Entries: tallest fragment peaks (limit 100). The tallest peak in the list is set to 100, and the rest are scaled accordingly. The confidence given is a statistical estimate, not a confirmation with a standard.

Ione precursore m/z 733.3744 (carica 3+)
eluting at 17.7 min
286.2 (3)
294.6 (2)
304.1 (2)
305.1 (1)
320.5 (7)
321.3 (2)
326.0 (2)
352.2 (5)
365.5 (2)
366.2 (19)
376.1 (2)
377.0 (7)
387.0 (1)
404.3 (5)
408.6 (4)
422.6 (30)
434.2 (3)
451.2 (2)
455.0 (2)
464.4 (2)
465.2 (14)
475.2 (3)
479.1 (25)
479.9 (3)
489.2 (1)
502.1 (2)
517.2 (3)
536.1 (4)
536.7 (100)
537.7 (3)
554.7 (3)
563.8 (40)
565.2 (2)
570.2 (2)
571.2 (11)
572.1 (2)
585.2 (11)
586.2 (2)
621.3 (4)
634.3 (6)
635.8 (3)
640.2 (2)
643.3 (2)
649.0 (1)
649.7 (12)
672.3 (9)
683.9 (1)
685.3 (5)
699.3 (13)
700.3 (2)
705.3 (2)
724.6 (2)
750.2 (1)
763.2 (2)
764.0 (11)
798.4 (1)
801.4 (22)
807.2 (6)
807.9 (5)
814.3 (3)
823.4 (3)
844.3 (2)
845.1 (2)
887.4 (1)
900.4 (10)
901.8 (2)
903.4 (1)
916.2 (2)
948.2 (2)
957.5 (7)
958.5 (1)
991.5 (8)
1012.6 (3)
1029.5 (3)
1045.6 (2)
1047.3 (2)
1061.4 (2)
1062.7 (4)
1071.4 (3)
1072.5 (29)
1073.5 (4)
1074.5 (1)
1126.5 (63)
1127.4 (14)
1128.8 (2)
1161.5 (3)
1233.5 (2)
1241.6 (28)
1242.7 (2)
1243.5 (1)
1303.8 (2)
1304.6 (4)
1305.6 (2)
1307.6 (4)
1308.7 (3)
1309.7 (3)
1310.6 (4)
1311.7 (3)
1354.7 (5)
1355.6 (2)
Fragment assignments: y(5) = 585.2, y(6) = 672.3, y(7) = 801.4, y(8) = 900.4, y(9) = 1029.5, y(10) = 1126.5, y(10)++ = 563.8, y(11) = 1241.6, y(11)++ = 621.3, y(12) = 1354.7, y(14)++ = 814.3, b(1) = 434.2, b(2) = 571.2, b(2)++ = 286.2, b(3)++ = 366.2, b(4) = 844.3, b(4)++ = 422.6, b(5) = 957.5, b(5)++ = 479.1, b(6) = 1072.5, b(6)++ = 536.7, b(8)++ = 649.7, b(9)++ = 699.3, b(10)++ = 764.0, b(15)++ = 1012.6, b(2) isotope = 572.1, y(5) isotope = 586.2, b(5) isotope = 958.5, b(6) isotope = 1073.5, y(10) isotope = 1127.4, y(11) isotope = 1242.7, y(12) isotope = 1355.6
Possible identities: {"[iTRAQ8plex]-EHC[Carbamidomethyl]LIDPEVESPELAR": 0.99}
PTMs: an iTRAQ 8-plex tag on the N-terminus and carbamidomethylation on C3
Elemental formula: C87[13C]7H152N25[15N]O32S
Theoretical neutral mass: 2197.0992 Da
Error: +1.0 ppm
Intensity explained: 71%
Cleavages seen: 12 of 15
Source protein: Oxysterol-binding protein homolog 4 (KES1, P35844)
Organism: Saccharomyces cerevisiae
Observed mass: 2197.101 Da
Order taken from the database: P12-A15

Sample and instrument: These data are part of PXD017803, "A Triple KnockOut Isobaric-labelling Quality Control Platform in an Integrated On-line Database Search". The sample analysed here came from Saccharomyces cerevisiae. The protease used was trypsin. Which fragmentation method? CID. Expect fragment mass errors of up to 0.5 m/z.